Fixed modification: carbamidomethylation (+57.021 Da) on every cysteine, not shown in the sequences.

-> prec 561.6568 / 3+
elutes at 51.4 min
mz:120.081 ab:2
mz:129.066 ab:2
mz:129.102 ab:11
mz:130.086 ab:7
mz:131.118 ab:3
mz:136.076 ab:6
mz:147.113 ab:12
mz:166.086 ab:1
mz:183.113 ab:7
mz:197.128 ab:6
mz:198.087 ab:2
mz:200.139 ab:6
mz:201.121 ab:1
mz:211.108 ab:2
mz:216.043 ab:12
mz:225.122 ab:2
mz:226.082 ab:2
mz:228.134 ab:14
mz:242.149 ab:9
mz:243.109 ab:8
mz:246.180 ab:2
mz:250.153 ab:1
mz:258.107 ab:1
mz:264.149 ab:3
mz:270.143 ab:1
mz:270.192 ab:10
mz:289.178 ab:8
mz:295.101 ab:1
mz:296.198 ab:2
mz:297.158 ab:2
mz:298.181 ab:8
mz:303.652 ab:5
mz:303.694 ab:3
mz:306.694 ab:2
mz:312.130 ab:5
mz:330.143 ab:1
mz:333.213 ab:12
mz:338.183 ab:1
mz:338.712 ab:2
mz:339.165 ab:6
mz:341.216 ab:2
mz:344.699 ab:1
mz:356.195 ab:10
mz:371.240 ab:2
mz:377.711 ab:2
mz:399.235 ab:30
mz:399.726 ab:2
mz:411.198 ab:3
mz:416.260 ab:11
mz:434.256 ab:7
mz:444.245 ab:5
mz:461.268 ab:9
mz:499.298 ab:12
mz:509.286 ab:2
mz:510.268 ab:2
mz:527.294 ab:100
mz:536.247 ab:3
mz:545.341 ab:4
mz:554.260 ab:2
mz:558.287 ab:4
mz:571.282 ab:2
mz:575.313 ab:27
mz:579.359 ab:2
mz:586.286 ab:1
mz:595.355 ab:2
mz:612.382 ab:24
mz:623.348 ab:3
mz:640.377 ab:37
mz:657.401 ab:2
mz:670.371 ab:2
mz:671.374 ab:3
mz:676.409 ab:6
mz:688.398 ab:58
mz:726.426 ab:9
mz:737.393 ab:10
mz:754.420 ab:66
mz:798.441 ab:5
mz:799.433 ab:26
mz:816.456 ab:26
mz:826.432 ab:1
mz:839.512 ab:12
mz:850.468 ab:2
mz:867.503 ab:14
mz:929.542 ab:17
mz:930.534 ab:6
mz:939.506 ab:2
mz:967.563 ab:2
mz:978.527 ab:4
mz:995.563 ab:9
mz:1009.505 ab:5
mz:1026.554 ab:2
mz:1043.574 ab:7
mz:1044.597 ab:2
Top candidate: RLEQINLQLNQSVK (99%)
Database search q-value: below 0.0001; Taxon: Streptococcus mutans; Observed mass: 1681.949 Da; Order not fixed by the main ion series: R1-L2
Marked peaks: {"y1-18": 129.10, "y1-17": 130.09, "y1": 147.11, "int(IN-28)": 200.14, "int(IN)": 228.13, "int(QI)": 242.15, "int(NQ)": 243.11, "y2": 246.18, "int(EQ)": 258.11, "b4^2": 264.15, "b2": 270.19, "y3": 333.21, "int(INL)": 341.22, "y6^2": 344.70, "int(QIN)": 356.20, "a3": 371.24, "b6^2": 377.71, "b3": 399.24, "y7-18^2": 399.73, "b7^2": 434.26, "y4-17": 444.25, "y4": 461.27, "a4": 499.30, "b4-18": 509.29, "b4-17": 510.27, "b4": 527.29, "y5-17": 558.29, "y5": 575.31, "a5": 612.38, "b5-17": 623.35, "b5": 640.38, "y6-17": 671.37, "y6": 688.40, "a6": 726.43, "b6-17": 737.39, "b6": 754.42, "y7-18": 798.44, "y7-17": 799.43, "y7": 816.46, "a7": 839.51, "b7": 867.50, "y8": 929.54, "a8": 967.56, "b8-17": 978.53, "b8": 995.56, "y9-17": 1026.55, "y9": 1043.57}

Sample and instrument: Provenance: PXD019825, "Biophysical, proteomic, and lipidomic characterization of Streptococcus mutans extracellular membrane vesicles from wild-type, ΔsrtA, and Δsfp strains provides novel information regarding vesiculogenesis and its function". Sample origin: Streptococcus mutans serotype C. Recorded for this sample: material: cytoplasmic membrane; medium: Terleckyj defined medium; genotype: wild type. Digestion: trypsin. What were the spectra measured on? Q Exactive HF.